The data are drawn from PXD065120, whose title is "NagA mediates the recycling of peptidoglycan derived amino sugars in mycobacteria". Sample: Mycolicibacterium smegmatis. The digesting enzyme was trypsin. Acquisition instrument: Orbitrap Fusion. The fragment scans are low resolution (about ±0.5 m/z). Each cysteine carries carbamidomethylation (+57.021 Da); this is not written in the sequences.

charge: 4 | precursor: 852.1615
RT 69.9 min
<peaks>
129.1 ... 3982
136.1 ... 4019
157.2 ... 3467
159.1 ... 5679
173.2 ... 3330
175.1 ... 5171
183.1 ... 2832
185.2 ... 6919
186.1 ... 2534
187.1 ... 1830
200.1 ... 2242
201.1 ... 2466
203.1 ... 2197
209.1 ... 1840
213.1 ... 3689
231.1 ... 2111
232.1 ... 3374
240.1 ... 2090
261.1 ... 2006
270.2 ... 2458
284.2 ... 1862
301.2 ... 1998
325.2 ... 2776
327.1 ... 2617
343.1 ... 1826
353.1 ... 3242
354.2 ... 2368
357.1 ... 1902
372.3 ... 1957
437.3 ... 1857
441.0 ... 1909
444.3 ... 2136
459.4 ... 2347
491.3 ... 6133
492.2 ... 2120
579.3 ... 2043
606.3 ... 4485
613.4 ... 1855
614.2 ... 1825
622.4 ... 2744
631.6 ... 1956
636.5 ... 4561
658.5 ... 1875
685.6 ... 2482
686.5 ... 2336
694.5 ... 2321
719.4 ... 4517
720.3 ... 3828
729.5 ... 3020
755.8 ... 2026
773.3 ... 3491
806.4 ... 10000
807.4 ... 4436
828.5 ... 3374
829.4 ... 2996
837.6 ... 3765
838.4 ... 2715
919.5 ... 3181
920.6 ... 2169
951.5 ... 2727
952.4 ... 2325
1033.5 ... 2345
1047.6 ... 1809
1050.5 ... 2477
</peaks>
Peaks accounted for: 806.4 = y7 | 491.3 = y4 | 159.1 = imm W | 175.1 = y1 | 719.4 = y6 | 606.3 = y5 | 807.4 = y7 isotope | 837.6 = b15^2+ | 157.2 = y1-H2O | 232.1 = y2 | 828.5 = b15-H2O^2+ | 919.5 = y8 | 622.4 = b5 | 1033.5 = y9 | 694.5 = b12^2+ | 920.6 = y8 isotope | 492.2 = y4 isotope | 372.3 = b3
Possible peptides:
* QGWLHNISSQHVSAQPDGTVTENLSLDMQGR (confidence 0.99)
PTMs: none
Formula: C143H225N45O50S
Theoretical neutral mass: 3404.6168 Da
From protein: Glycine cleavage T protein (Aminomethyl transferase) (MSMEI_5642, I7G8V2)
Residues: 52-82
Organism: Mycolicibacterium smegmatis
Neutral mass: 3404.617 Da
Order not shown by the fragments: Q1-W3, L4-H5, N6-V12, S13-Q15, P16-E22, M28-Q29